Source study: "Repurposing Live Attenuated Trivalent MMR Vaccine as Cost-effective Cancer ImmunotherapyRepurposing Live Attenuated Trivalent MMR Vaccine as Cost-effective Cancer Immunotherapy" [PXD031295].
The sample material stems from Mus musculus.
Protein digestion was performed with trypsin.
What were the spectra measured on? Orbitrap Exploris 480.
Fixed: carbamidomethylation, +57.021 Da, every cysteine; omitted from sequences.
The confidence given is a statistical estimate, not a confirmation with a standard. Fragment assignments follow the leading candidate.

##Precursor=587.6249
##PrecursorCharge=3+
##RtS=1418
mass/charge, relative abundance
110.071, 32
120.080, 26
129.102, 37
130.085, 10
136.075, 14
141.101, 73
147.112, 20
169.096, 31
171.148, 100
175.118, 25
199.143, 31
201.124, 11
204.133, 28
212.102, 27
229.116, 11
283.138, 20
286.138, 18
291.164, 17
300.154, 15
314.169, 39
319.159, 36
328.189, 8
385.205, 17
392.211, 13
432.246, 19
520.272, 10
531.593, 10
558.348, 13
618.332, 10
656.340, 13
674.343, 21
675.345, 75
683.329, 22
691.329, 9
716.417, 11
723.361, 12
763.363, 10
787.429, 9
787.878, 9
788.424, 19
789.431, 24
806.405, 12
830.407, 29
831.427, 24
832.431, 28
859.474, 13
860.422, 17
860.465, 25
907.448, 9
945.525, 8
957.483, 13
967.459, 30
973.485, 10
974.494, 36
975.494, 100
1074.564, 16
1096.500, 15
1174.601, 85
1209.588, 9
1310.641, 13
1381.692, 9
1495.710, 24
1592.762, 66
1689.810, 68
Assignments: 110.071 -> imm H; 120.080 -> imm F; 129.102 -> y1-H2O; 130.085 -> y1-NH3; 136.075 -> imm Y; 141.101 -> a2; 147.112 -> y1; 169.096 -> b2; 204.133 -> y2; 283.138 -> internal PNA; 291.164 -> y3; 392.211 -> y4; 520.272 -> y5; 531.593 -> y14+++; 683.329 -> y6; 787.878 -> y14-H2O++; 830.407 -> y7; 967.459 -> y8; 1096.500 -> y9; 1209.588 -> y10; 1310.641 -> y11; 1495.710 -> y13; 1592.762 -> y14; 1689.810 -> y15
Top candidate: APPNATLEHFYQTSGK, 0.99
Modifications: none
Elemental formula: C79H117N21O25
Monoisotopic mass: 1759.8529 Da
Precursor mass error: -0.0 ppm
Share of listed intensity explained: 39%
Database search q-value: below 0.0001
Taxon: Mus musculus
Measured neutral mass: 1759.853 Da